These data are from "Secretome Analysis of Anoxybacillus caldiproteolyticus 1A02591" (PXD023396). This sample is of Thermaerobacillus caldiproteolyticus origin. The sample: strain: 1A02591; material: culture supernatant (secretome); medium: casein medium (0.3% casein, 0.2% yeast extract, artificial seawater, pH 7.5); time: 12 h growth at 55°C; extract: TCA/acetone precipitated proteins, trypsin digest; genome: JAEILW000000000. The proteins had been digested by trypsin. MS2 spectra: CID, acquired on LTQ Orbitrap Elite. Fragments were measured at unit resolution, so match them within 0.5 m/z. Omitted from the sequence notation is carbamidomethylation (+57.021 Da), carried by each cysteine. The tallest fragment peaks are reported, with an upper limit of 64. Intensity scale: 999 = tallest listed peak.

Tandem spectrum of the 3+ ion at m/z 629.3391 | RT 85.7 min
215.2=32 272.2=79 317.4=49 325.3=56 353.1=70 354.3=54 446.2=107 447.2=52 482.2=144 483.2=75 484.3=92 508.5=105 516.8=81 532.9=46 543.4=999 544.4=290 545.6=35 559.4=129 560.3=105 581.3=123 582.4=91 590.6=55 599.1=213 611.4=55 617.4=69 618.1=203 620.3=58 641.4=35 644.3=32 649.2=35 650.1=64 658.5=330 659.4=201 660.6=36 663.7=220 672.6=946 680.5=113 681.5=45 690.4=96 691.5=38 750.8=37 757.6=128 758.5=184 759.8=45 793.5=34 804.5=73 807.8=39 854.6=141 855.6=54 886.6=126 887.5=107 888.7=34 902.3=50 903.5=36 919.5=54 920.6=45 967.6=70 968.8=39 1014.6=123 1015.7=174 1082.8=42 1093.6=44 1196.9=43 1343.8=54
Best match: DGTLKEPLLN[Deamidated]NFPSIAR (prob. 0.95)
Molecular formula: C84H136N22O27
Matched intensity: 49%
Backbone bonds with an ion: 8 of 16
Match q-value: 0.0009
Measured neutral mass: 1884.995 Da
Residues the ladder does not order: D1-L4, K5-E6, P7-L8, S14-R17
Peak assignments: {"y5": 543.4, "b12++": 672.6, "y5 13C": 544.4, "b11++": 599.1, "b8": 854.6, "y9-H2O": 1014.6, "y4": 446.2, "y6": 690.4, "b9++": 484.3, "y9++": 516.8, "y5++": 272.2, "y7": 804.5, "b9": 967.6, "b8 13C": 855.6, "b12": 1343.8, "y8": 919.5, "b10": 1082.8, "b9 13C": 968.8, "y6 13C": 691.5, "y13++": 750.8, "b6": 644.3}